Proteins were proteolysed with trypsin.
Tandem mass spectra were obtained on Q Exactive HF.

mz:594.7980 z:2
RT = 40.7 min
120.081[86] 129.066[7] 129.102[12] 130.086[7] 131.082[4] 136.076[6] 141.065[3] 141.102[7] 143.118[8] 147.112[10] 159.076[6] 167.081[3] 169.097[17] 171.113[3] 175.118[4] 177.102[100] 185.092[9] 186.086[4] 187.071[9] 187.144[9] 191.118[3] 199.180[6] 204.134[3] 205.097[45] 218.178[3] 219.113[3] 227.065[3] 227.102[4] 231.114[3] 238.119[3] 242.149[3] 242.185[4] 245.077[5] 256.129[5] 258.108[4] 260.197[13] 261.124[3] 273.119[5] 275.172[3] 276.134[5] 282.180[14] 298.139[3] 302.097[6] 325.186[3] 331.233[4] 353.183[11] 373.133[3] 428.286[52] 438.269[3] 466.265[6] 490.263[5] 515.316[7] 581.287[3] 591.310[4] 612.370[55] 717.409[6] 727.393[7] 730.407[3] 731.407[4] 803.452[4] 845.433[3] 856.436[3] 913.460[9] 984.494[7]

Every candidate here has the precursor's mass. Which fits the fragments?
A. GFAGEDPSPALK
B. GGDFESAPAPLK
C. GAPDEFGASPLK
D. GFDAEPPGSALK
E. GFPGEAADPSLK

Chosen: A (GFAGEDPSPALK).

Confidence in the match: 0.99
Annotation:
- 177.10: a2
- 120.08: F immonium
- 612.37: y6
- 428.29: y4
- 205.10: b2
- 169.10: int(PA)
- 282.18: int(PAL)
- 260.20: y2
- 129.10: y1-H2O
- 353.18: int(PSPA)
- 147.11: y1
- 187.07: int(GE)
- 913.46: y9
- 185.09: int(PS)
- 129.07: int(AG)
- 984.49: y10
- 515.32: y5
- 141.10: int(PA-CO)
- 130.09: y1-NH3
- 727.39: y7
- 466.27: int(PSPAL)
- 302.10: int(GED)
- 276.13: b3
- 245.08: int(ED)
- 256.13: int(SPA)
- 331.23: y3
- 242.19: y2-H2O
- 258.11: int(AGE)
- 856.44: y8
- 373.13: int(AGED)
- 227.07: int(ED-H2O)
- 167.08: int(PS-H2O)
- 191.12: int(FA-CO)
- 219.11: int(FA)
- 238.12: int(SPA-H2O)
Probable second peptide in the scan: SAGGIVLTGSAAGK (2+, m/z 594.83): b2 159.08, y2 204.13, b4 273.12, y3 275.17, y6 490.26, y7 591.31